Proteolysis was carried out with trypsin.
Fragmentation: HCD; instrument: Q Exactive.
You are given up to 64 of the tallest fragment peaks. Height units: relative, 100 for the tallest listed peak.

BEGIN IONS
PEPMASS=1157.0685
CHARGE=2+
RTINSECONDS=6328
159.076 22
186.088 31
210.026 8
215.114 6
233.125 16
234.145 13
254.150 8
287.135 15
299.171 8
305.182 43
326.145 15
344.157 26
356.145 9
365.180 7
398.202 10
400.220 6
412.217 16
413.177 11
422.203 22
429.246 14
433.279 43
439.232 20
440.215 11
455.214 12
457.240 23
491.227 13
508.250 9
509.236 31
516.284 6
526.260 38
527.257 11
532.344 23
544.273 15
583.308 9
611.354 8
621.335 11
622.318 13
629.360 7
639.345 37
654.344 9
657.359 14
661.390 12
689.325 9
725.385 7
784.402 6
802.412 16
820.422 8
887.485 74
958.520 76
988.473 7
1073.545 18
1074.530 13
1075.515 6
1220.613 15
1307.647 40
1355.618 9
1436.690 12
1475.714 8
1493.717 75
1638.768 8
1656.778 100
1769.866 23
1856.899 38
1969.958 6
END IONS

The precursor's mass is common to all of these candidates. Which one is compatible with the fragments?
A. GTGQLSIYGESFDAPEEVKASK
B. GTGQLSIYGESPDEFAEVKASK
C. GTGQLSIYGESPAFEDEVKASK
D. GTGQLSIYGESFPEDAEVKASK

Candidate A.

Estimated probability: 99%
Matched peaks:
234.145	y2
305.182	y3
433.279	y4
532.344	y5
661.390	y6
887.485	y8
958.520	y9
1073.545	y10
1220.613	y11
1307.647	y12
1436.690	y13
1493.717	y14
1656.778	y15
1769.866	y16
1856.899	y17
1969.958	y18
159.076	b2
344.157	b4
457.240	b5
544.273	b6
657.359	b7
820.422	b8
1355.618	b13
1475.714	y14-H2O
1638.768	y15-H2O
326.145	b4-H2O
439.232	b5-H2O
440.215	b5-NH3
526.260	b6-H2O
639.345	b7-H2O
802.412	b8-H2O
988.473	b10-H2O
1075.515	b11-H2O
429.246	a5
629.360	a7
186.088	int. GQ
287.135	int. TGQ
299.171	int. GQL
356.145	int. PEE
400.220	int. TGQL
455.214	int. PEEV
583.308	int. PEEVK
654.344	int. PEEVKA